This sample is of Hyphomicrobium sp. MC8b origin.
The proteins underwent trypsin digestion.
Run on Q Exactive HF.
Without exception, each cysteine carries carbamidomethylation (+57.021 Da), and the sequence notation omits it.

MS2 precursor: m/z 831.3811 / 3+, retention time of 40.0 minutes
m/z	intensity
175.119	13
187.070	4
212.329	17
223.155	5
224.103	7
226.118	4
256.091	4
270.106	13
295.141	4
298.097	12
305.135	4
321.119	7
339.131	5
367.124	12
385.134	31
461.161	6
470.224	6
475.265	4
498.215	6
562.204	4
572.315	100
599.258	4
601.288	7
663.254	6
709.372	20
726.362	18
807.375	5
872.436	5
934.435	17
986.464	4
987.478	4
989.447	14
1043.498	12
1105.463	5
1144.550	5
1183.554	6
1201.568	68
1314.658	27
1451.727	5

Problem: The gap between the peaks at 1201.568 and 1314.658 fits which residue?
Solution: Between the peaks lies a gap of 113.090, matching leucine or isoleucine (L/I), for which the residue mass is 113.084.

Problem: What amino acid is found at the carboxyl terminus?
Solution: It is arginine (R).

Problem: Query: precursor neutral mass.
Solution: 2491.121 Da, where the mass equals 3 times (m/z − 1.00728).

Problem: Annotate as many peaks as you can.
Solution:
y(1)	175.119
b(2)	187.070
PQ internal	226.118
b(3)-H2O	256.091
CH internal	298.097
b(4)-H2O	385.134
YCH internal	461.161
y(4)	475.265
b(5)-H2O	498.215
TYCH internal	562.204
y(5)	572.315
b(6)-H2O	599.258
y(11)²⁺	601.288
y(6)	709.372
y(13)²⁺	726.362
y(7)	872.436
y(9)	1043.498
y(10)	1144.550
y(11)-H2O	1183.554
y(11)	1201.568
y(12)	1314.658
y(13)	1451.727

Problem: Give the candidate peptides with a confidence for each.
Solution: EGSELTTYCHIGTGNYHPQTAR
Assignment confidence: firm
Runners-up: none

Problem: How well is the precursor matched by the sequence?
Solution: By calculation the m/z is 831.3802, which means an error of +1.1 ppm.